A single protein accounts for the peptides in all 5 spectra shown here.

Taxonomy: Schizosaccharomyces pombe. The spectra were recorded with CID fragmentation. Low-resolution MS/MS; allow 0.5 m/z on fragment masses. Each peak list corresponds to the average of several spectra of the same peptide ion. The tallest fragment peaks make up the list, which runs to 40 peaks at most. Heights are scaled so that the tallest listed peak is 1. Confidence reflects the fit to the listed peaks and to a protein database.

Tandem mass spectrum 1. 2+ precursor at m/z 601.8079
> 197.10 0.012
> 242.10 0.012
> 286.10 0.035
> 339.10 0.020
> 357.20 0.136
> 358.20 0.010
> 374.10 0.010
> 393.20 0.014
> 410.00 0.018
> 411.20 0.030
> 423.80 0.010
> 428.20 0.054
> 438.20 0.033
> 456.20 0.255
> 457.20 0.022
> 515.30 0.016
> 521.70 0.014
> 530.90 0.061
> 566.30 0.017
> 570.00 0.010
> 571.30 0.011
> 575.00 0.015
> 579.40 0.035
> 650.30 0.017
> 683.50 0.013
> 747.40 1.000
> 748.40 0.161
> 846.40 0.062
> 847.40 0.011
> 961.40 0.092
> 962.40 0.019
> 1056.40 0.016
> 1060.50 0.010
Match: AAVDVPAGEM[+15.9949]VK
Confidence: 0.99
Alternative assignments: none close
Ion assignments: b4-H2O 339.10 | b4 357.20 | b4 13C 358.20 | y3 393.20 | a5 428.20 | b5-H2O 438.20 | b5 456.20 | b5 13C 457.20 | y10++ 530.90 | y5 579.40 | y7 747.40 | y7 13C 748.40 | y8 846.40 | y8 13C 847.40 | y9 961.40 | y9 13C 962.40

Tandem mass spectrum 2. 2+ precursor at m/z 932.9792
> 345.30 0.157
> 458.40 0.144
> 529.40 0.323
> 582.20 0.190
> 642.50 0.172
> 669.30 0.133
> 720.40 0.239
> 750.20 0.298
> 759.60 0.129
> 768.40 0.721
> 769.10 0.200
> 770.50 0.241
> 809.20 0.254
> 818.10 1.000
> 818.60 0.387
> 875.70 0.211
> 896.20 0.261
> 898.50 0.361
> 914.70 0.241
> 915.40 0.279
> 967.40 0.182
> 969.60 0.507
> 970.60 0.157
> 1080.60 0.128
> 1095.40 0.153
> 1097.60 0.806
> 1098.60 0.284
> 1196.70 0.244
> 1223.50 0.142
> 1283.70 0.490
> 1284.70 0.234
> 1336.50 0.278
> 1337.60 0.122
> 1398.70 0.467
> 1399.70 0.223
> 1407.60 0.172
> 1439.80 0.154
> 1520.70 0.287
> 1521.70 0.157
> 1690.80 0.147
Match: DDVHDSVQAQQIALGLR
Confidence: 0.99
Alternative assignments: none close
Ion assignments: y3 345.30 | y4 458.40 | y5 529.40 | b5 582.20 | y6 or y12++ 642.50 | b6 669.30 | b7-H2O 750.20 | y14-H2O++ 759.60 | y14++ or b7 768.40 | y7 770.50 | y15++ 818.10 | y16++ 875.70 | b8 896.20 | y8 898.50 | b9 967.40 | y9 969.60 | y9 13C 970.60 | y10-NH3 1080.60 | b10 1095.40 | y10 1097.60 | y10 13C 1098.60 | y11 1196.70 | b11 1223.50 | y12 1283.70 | y12 13C 1284.70 | b12 1336.50 | b12 13C 1337.60 | y13 1398.70 | y13 13C 1399.70 | b13 1407.60 | b14 1520.70 | b14 13C 1521.70 | b16 1690.80

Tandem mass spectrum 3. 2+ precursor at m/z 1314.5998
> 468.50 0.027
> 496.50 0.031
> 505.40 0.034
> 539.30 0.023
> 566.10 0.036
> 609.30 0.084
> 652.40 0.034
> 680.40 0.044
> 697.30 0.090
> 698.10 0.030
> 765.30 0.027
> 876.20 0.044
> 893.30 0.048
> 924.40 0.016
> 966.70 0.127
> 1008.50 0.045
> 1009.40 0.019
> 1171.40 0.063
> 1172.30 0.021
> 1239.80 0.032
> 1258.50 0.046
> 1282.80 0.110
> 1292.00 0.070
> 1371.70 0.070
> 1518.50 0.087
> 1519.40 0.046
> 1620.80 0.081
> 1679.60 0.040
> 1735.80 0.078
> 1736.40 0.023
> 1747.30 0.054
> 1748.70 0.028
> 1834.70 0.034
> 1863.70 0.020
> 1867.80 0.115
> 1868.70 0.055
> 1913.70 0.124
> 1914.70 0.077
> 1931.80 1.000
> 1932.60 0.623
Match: AQGVDIIPSNDFSLYDQIM[+15.9949]DHSF
Confidence: 0.99
Alternative assignments: none close
Ion assignments: b7-NH3 680.40 | b7 697.30 | y6 765.30 | y7 893.30 | y16++ 966.70 | y8 1008.50 | y8 13C 1009.40 | y9 1171.40 | y9 13C 1172.30 | y12 1518.50 | y12 13C 1519.40 | b15 1620.80 | b16 1735.80 | y15 1834.70 | b17 1863.70 | y16-H2O 1913.70 | y16 1931.80

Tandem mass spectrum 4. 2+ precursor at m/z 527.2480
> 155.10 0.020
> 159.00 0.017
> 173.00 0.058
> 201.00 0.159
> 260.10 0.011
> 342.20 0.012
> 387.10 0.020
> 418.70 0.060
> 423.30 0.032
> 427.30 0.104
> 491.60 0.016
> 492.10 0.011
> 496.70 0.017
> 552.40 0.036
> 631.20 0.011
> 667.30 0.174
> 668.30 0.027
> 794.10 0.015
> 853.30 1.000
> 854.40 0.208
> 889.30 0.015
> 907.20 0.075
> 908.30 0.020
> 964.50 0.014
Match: AEWDEYLK
Confidence: 0.99
Alternative assignments: none close
Ion assignments: imm(W) 159.00 | a2 173.00 | b2 201.00 | y2 260.10 | b3 387.10 | y3 423.30 | y6++ 427.30 | y4 552.40 | b5 631.20 | y5 667.30 | y5 13C 668.30 | y6 853.30 | y6 13C 854.40 | b7-H2O 889.30 | b7 907.20 | b7 13C 908.30

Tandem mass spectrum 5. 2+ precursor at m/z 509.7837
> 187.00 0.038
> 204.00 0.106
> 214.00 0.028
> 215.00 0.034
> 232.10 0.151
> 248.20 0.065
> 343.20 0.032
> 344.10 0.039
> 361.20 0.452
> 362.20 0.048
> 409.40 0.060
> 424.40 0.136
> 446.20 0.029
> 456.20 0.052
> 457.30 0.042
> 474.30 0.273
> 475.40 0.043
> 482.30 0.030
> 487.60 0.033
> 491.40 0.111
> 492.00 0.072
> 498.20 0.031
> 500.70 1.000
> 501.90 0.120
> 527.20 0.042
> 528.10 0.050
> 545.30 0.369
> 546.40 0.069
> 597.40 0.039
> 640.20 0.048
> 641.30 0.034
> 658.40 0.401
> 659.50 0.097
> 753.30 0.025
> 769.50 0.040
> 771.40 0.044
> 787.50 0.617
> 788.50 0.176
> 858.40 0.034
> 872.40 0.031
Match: C[+57.0215]AELAILTK
Confidence: 0.99
Alternative assignments: none close
Ion assignments: a2 204.00 | b2-H2O 214.00 | b2 232.10 | y2 248.20 | y3 or b3 361.20 | a4 446.20 | y4 or b4 474.30 | precursor-H2O++ 500.70 | b5-H2O 527.20 | y5 or b5 545.30 | y6 658.40 | y6 13C 659.50 | b7-H2O 753.30 | y7-H2O 769.50 | b7 771.40 | y7 787.50 | y7 13C 788.50 | y8 858.40 | b8 872.40

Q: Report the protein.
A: Probable 5-methyltetrahydropteroyltriglutamate--homocysteine methyltransferase (met26, Q9UT19).

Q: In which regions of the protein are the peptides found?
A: AQGVDIIPSNDFSLYDQIMDHSF (52-74), AAVDVPAGEMVK (110-121), CAELAILTK (361-369), DDVHDSVQAQQIALGLR (577-593), AEWDEYLK (623-630).

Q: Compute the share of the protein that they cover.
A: Coverage = 69/764 residues = 9%.